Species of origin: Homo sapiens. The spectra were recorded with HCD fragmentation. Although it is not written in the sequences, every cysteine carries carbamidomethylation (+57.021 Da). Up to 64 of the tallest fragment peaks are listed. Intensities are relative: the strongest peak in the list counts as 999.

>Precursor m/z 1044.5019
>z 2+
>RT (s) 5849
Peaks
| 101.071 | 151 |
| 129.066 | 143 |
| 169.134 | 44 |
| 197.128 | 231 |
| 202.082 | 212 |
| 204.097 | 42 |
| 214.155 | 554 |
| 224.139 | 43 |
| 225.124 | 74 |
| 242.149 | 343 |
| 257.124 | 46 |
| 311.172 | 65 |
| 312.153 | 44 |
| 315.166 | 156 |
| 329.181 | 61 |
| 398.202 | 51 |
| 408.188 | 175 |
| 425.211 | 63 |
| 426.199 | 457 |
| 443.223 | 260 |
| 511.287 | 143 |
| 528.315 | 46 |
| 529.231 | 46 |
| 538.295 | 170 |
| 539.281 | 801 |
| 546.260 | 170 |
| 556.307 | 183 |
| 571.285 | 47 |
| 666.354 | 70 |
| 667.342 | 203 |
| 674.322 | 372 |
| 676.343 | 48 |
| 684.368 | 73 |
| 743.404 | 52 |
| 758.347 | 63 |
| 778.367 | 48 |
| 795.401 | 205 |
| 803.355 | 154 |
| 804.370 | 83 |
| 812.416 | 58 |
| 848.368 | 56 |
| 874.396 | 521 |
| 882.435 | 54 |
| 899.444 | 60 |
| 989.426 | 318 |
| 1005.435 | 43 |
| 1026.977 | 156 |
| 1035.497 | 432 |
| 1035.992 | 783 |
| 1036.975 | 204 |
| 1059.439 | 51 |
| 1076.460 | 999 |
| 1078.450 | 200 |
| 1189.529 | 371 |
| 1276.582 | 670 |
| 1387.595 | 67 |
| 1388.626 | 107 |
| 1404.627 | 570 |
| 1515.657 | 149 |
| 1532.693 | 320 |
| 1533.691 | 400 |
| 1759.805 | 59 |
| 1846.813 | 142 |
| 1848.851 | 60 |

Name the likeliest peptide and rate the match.
QISNLQQSISDAEQRGENA
Est. probability: 99%

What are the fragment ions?
1076.460 y10 | 539.281 b5-NH3 | 1035.992 precursor-NH3 2+ | 1276.582 y12 | 1404.627 y13 | 214.155 a2 | 874.396 y8 | 426.199 b4-NH3 | 1035.497 precursor-H2O 2+ | 1533.691 y14 isotope | 674.322 y6 | 1189.529 y11 | 242.149 b2 | 1532.693 y14 | 989.426 y9 | 443.223 b4 | 202.082 int. SN | 795.401 b7-NH3 | 667.342 b6-NH3 | 556.307 b5 | 538.295 b5-H2O | 546.260 y5 | 315.166 int. ISN | 803.355 y7 | 101.071 a1 | 1515.657 y14-NH3 | 225.124 b2-NH3 | 684.368 b6 | 666.354 b6-H2O | 1387.595 y13-NH3 | 311.172 b3-H2O | 758.347 y14-NH3 2+ | 425.211 b4-H2O | 329.181 b3 | 899.444 b8 | 1759.805 y16 | 812.416 b7 | 882.435 b8-NH3 | 1059.439 y10-NH3 | 529.231 y5-NH3 | 257.124 int. QQ | 528.315 a5 | 312.153 b3-NH3 | 224.139 b2-H2O | 204.097 y2

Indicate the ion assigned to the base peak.
m/z 1076.460: y10, the last 10 residues (SDAEQRGENA), charge 1+.

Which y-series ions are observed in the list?
y2, y5, y6, y7, y8, y9, y10, y11, y12, y13, y14 and y16.

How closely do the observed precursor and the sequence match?
Computed m/z 1044.5012, giving +0.6 ppm error.

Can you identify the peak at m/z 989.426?
Ion y9 is the peak at m/z 989.426: the last 9 residues (DAEQRGENA), charge 1+.